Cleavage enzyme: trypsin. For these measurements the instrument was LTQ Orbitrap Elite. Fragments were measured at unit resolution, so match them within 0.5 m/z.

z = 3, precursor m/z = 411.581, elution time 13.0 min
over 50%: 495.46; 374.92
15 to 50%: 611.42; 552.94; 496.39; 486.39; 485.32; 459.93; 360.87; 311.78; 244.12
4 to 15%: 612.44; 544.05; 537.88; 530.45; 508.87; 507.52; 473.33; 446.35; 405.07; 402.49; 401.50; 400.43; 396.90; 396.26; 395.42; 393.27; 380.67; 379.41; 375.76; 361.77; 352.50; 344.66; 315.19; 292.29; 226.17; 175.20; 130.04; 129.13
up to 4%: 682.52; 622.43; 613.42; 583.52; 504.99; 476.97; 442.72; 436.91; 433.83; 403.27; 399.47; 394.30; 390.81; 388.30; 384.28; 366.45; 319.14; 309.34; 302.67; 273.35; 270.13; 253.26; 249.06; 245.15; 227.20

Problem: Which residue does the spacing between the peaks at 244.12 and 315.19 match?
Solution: The interval measures 71.07 and matches alanine (A), residue mass 71.04.

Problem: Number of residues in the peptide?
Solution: A total of 11 residues.

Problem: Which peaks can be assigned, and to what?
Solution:
244.12: y2 +PK
315.19: y3 +A
485.32: y5 +AV
622.43: y6 +H
311.78: y6^2
270.13: b2 +LR
611.42: b5 +MPI
374.92: b6^2 +H
459.93: b8^2 +AV
495.46: b9^2 +A
544.05: b10^2 +P
226.17: y2-H2O
396.26: y4-H2O
401.50: b7-H2O^2 or b3
486.39: y5 iso1
612.44: b5 iso1

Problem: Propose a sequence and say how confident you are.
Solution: LRMPIHAVAPK
Confidence: 0.99
Competing matches: n/a

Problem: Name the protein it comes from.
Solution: ATP synthase subunit beta, mitochondrial (Tb427.03.1380, Q9GPE9), residues 139 to 149.

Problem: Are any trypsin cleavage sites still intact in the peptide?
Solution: Yes, 1; the enzyme did not cut after R2.

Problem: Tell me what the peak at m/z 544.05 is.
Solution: Identity of m/z 544.05: b10^2 - the first 10 residues (LRMPIHAVAP), charge 2+.